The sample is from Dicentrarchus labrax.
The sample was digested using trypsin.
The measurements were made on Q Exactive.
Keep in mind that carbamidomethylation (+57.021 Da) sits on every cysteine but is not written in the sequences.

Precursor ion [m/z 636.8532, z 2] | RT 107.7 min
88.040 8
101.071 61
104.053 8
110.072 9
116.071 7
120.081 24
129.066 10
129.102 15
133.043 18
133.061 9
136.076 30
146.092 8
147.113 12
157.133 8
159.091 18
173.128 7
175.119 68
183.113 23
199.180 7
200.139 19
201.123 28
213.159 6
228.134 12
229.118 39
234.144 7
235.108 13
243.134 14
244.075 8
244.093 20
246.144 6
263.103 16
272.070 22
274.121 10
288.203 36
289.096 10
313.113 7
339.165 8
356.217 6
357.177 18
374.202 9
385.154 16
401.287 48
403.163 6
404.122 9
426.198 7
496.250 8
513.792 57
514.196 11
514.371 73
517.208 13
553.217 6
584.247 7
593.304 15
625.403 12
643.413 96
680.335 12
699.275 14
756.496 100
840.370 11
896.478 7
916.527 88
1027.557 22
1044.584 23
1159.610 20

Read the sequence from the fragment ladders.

With a charge of 2+, the precursor at m/z 636.8532 amounts to 1271.692 Da as a neutral molecule.

From a start of water plus a proton (19.018), the y ions read from the C-terminal end:
y1 175.119: +156.101 = R
y2 288.203: +113.084 = L/I
y3 401.287: +113.084 = L/I
y4 514.371: +113.084 = L/I
y5 643.413: +129.042 = E
y6 756.496: +113.083 = L/I
y7 916.527: +160.031 = C(+57.02)
y8 1044.584: +128.057 = Q
y9 1159.610: +115.026 = D
The last y ion falls 113.09 short of MH+, which corresponds to L/I

Beginning at a proton (1.007), read the b ions from the N-terminus:
b2 229.118: +228.111 = a gap that could be D + L/I, or E + V, or M + P
b3 357.177: +128.059 = Q
b4 517.208: +160.031 = C(+57.02)

The matched peptide reads LDQCLELLIR and has a calculated mass of 1271.691 Da. Note that the steps do not separate L from I.

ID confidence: almost certain, 99%
Peaks accounted for:
m/z 88.040: immonium D
m/z 101.071: immonium Q
m/z 133.043: immonium C(cam)
m/z 175.119: y1
m/z 201.123: a2
m/z 229.118: b2
m/z 243.134: internal LE
m/z 244.093: internal DQ
m/z 274.121: internal CL
m/z 288.203: y2
m/z 289.096: internal QC
m/z 339.165: b3-H2O
m/z 356.217: internal LEL
m/z 357.177: b3
m/z 385.154: internal CLE-H2O
m/z 401.287: y3
m/z 403.163: internal CLE
m/z 404.122: internal DQC
m/z 513.792: y8-H2O++
m/z 514.371: y4
m/z 517.208: b4
m/z 625.403: y5-H2O
m/z 643.413: y5
m/z 756.496: y6
m/z 916.527: y7
m/z 1027.557: y8-NH3
m/z 1044.584: y8
m/z 1159.610: y9